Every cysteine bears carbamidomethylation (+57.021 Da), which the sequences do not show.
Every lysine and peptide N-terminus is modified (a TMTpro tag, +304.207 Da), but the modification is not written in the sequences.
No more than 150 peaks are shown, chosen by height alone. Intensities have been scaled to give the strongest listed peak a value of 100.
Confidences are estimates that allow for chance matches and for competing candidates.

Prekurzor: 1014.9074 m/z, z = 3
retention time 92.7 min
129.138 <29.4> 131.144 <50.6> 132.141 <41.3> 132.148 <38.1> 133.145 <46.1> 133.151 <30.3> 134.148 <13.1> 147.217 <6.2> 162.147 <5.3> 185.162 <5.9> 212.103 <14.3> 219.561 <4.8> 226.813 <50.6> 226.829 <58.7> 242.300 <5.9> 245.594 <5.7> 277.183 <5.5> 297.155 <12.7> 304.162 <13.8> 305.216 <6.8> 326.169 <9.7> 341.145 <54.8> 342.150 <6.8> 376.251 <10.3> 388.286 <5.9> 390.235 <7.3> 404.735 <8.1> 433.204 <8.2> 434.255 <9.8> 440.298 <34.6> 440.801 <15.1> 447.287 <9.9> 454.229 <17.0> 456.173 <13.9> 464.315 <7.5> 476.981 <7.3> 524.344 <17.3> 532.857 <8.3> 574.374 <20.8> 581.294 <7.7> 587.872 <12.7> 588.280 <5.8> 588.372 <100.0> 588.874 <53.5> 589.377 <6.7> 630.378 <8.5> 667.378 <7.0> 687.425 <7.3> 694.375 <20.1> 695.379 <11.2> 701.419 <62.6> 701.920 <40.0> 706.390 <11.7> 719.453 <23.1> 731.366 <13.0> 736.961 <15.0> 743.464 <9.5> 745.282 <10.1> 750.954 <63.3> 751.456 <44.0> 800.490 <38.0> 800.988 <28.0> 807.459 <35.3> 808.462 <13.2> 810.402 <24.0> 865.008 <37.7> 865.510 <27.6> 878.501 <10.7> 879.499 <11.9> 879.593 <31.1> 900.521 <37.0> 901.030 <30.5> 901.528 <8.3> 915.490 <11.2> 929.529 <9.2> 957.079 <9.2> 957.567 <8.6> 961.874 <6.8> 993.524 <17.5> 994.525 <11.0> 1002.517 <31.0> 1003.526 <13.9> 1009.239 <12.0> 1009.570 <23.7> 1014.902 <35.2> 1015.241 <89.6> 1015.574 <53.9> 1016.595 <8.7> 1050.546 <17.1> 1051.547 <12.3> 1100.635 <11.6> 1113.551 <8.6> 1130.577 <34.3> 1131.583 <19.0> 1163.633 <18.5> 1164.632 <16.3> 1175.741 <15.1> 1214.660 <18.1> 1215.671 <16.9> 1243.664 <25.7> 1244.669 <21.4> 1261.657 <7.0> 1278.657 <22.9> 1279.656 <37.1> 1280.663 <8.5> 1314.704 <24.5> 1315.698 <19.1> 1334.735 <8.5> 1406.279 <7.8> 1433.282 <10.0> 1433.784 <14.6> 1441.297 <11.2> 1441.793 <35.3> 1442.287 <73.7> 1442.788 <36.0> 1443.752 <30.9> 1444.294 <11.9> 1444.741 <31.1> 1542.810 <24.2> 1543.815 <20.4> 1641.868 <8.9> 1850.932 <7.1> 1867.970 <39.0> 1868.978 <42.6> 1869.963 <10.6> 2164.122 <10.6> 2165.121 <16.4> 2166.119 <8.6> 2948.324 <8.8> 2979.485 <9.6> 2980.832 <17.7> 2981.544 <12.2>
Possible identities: {"AAKPAQPEVVEALQSALNALEER": "near certain, 99%"}
Mods: only the fixed ones; Monoisotopic mass: 3041.7006 Da; Precursor mass error: -0.1 ppm; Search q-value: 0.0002; Neutral mass: 3041.700 Da; Order not shown by the fragments: P4-A5, P7-E8, A16-L17, N18-L20, E22-R23
Peak labels: 304.162 y2; 433.204 y3; 731.366 y6; 915.490 y8; 1002.517 y9; 1130.577 y10; 1243.664 y11; 1314.704 y12; 1443.752 y13; 1542.810 y14; 1641.868 y15; 1867.970 y17; 2164.122 y20; 376.251 b1; 447.287 b2; 879.593 b3; 440.298 b3(2+); 524.344 b5(2+); 1175.741 b6; 588.372 b6(2+); 701.419 b8(2+); 750.954 b9(2+); 800.490 b10(2+); 865.008 b11(2+); 900.521 b12(2+); 957.079 b13(2+); 1113.551 y10-NH3; 1850.932 y17-NH3; 1009.239 precursor-NH3(3+); 1014.902 precursor(3+); 297.155 internal-PAQ; 326.169 internal-PEV; 454.229 internal-QPEV; 305.216 cleaved tag; 129.138 tag reporter; 131.144 tag reporter; 132.141 tag reporter; 132.148 tag reporter; 133.145 tag reporter; 133.151 tag reporter; 134.148 tag reporter; 440.801 b3(2+) M+1; 588.874 b6(2+) M+1; 589.377 b6(2+) M+2; 701.920 b8(2+) M+1; 751.456 b9(2+) M+1; 800.988 b10(2+) M+1; 865.510 b11(2+) M+1; 901.030 b12(2+) M+1; 901.528 b12(2+) M+2; 1003.526 y9 M+1; 1009.570 precursor-NH3(3+) M+1; 1015.241 precursor(3+) M+1; 1015.574 precursor(3+) M+2; 1131.583 y10 M+1; 1244.669 y11 M+1; 1315.698 y12 M+1; 1543.815 y14 M+1; 1868.978 y17 M+1; 2165.121 y20 M+1; 2166.119 y20 M+2

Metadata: The protein sample was treated with trypsin for digestion. MS used: Orbitrap Fusion Lumos.